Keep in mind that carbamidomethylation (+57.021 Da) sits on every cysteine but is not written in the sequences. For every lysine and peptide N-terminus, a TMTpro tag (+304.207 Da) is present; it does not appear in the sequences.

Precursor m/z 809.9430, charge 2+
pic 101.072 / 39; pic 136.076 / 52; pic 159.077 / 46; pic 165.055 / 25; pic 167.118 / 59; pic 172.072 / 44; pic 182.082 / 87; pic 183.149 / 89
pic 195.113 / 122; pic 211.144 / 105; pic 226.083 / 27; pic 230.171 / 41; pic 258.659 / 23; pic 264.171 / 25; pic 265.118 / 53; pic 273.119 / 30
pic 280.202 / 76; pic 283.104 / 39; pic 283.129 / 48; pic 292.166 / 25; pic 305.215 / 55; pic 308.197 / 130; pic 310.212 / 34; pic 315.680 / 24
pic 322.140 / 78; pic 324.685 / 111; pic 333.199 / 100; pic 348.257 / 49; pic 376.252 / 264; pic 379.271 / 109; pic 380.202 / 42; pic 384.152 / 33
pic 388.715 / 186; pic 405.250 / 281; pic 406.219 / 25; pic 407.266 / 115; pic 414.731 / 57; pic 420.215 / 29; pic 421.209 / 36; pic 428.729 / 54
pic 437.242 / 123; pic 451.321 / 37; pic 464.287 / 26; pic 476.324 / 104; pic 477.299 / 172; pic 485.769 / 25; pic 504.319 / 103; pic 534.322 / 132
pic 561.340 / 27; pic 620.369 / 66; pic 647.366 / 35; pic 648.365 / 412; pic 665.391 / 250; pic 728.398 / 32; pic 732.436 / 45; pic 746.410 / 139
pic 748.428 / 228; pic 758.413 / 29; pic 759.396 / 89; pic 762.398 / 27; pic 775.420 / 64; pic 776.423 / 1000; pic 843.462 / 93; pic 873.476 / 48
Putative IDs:
- ATGNQPPPLVGTY - 0.99
PTMs: only the fixed ones
Molecular formula: C67[13C]7H116N16[15N]2O22
Monoisotopic mass: 1617.8687 Da
Matched intensity: 72%
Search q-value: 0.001
Organism: Homo sapiens
Residues the ladder does not order: P7-G11
Fragment matches: b5 at 776.423 | b4 at 648.365 | int. PPPL at 405.250 | b1 at 376.252 | a5 at 748.428 | b2 at 477.299 | y7 at 746.410 | b3 at 534.322 | int. PPL at 308.197 | int. PP at 195.113 | int. PPLV at 407.266 | int. PL at 211.144 | int. PPPLV at 504.319 | y8 at 843.462 | b5-NH3 at 759.396 | int. PL-CO at 183.149 | y1 at 182.082 | y3-H2O at 322.140 | a4 at 620.369 | int. PP-CO at 167.118 | whole tag at 305.215 | y2-H2O at 265.118 | immonium Y at 136.076 | a1 at 348.257 | y2 at 283.129 | b6 at 873.476 | int. TG at 159.077 | int. GN at 172.072 | immonium Q at 101.072 | y4-H2O at 421.209 | int. PLV at 310.212 | y7-H2O at 728.398 | int. TGN at 273.119 | b5-H2O at 758.413 | int. PPPLVG at 561.340 | int. PPLVG at 464.287 | int. PPP at 292.166

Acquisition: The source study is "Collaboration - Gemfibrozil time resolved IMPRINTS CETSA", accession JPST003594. Sample organism: Homo sapiens. Experimental condition: strain: PC3; fraction: 7. For digestion, trypsin was used. The measurements used Q Exactive as the mass spectrometer and HCD for fragmentation.